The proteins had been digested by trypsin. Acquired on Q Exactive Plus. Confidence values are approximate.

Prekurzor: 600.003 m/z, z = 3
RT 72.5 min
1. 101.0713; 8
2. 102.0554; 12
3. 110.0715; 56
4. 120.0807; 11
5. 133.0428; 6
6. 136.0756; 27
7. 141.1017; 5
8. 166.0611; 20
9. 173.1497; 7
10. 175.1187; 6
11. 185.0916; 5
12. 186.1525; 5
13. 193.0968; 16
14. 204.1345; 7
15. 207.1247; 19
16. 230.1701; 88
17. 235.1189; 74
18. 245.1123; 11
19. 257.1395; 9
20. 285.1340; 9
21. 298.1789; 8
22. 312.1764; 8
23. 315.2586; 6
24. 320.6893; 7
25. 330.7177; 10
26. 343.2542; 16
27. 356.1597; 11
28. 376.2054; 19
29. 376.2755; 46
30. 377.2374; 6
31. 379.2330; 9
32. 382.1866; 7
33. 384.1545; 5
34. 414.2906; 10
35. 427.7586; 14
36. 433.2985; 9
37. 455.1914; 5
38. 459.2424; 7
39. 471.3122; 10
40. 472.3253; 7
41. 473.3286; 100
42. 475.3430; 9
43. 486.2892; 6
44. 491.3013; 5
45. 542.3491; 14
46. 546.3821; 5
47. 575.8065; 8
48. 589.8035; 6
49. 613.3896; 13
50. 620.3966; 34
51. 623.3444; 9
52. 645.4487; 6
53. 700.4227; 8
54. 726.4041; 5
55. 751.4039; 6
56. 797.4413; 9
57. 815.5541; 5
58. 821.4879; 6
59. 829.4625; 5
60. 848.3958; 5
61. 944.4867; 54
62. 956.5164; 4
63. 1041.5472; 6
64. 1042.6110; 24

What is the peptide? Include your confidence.
(+229.16)-LAGAASEDPHFPK(+229.16)
Confidence: confident

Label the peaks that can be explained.
376.2755 [y1], 473.3286 [y2], 620.3966 [y3], 379.2330 [y4++], 427.7586 [y5++], 343.2542 [b1], 414.2906 [b2], 471.3122 [b3], 542.3491 [b4], 613.3896 [b5], 700.4227 [b6], 829.4625 [b7], 944.4867 [b8], 1041.5472 [b9], 589.8035 [b10++], 315.2586 [a1], 207.1247 [PH-CO internal], 235.1189 [PH internal], 257.1395 [HF-CO internal], 285.1340 [HF internal], 382.1866 [PHF internal], 102.0554 [imm E], 110.0715 [imm H], 120.0807 [imm F], 230.1701 [intact tag]

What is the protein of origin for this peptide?
Sulfhydryl oxidase (QSOX1, A0A8C0PUZ8), residues 486 to 498.

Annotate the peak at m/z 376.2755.
Assignment for m/z 376.2755: y1, i.e. the last residue (K), charge 1+.